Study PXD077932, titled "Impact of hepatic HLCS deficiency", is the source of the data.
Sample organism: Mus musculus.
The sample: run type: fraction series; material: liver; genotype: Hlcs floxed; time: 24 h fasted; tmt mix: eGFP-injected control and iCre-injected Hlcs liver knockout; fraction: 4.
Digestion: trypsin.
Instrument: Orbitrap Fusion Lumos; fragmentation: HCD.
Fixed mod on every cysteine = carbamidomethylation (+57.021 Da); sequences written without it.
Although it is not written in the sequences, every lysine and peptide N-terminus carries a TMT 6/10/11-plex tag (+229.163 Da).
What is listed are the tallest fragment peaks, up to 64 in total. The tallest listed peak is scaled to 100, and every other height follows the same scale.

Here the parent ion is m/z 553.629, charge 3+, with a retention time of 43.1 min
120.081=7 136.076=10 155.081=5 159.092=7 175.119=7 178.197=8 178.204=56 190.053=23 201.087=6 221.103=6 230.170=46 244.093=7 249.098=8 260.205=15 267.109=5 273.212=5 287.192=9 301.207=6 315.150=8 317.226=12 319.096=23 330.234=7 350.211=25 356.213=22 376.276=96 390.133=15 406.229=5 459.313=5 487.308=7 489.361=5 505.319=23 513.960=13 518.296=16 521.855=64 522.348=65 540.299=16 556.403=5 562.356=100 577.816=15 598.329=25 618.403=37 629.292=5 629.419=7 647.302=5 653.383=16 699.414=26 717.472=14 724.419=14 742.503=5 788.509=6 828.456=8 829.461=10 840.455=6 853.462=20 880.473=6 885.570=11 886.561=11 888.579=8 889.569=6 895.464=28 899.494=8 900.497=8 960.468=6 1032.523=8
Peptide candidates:
1. GCP[Oxidation]SLAEHWK (more likely than not)
Precursor neutral mass: 1657.865 Da
Peaks accounted for: imm. W 159.092 | tag ion 230.170 | b1 287.192 | y3++ 350.211 | y1 376.276 | y2 562.356 | b4-H2O 629.292 | b4 647.302 | y3 699.414 | y4 828.456 | y5 899.494 | y5 iso1 900.497 | b7 960.468